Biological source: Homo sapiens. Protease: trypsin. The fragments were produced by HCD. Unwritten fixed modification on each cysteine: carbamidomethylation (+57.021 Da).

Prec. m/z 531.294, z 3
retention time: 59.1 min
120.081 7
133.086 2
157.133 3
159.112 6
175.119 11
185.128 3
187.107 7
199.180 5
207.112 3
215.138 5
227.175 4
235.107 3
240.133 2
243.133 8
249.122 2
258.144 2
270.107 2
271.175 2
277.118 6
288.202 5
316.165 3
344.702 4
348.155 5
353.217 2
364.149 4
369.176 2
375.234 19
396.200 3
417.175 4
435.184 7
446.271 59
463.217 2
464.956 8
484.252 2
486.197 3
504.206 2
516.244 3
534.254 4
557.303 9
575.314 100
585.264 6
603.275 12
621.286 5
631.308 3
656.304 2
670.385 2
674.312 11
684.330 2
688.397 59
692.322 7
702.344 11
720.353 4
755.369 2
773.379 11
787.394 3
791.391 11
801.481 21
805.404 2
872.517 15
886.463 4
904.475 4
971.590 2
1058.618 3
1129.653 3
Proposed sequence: VSFEASVALLEASLR
Reliability: secure
Other possibilities: none found
Mods: none
Molecular formula: C71H118N18O23
Theoretical neutral mass: 1590.8617 Da
Backbone bonds with an ion: 12 of 14
Precursor neutral mass: 1590.860 Da
Residues the ladder does not order: V1-S2, F3-E4
Peak labels:
575.314: y5
688.397: y6
446.271: y4
801.481: y7
375.234: y3
872.517: y8
603.275: b6-18
175.119: y1
702.344: b7-18
773.379: b8-18
791.391: b8
557.303: y5-18
243.133: int LE
435.184: int SFEA
187.107: b2
120.081: imm(F)
159.112: a2
277.118: int FE
348.155: int FEA
199.180: int LL-28
215.138: int LE-28
621.286: b6
288.202: y2
720.353: b7
886.463: b9-18
904.475: b9
534.254: b5
364.149: int SFE
344.702: y6^2
227.175: int LL
235.107: int SF
1058.618: y10
1129.653: y11
207.112: int SF-28
185.128: int AL
157.133: int AL-28
516.244: b5-18
316.165: b3-18
240.133: int ASV-18
271.175: y2-17
249.122: int FE-28
258.144: int ASV
670.385: y6-18
463.217: b4
971.590: y9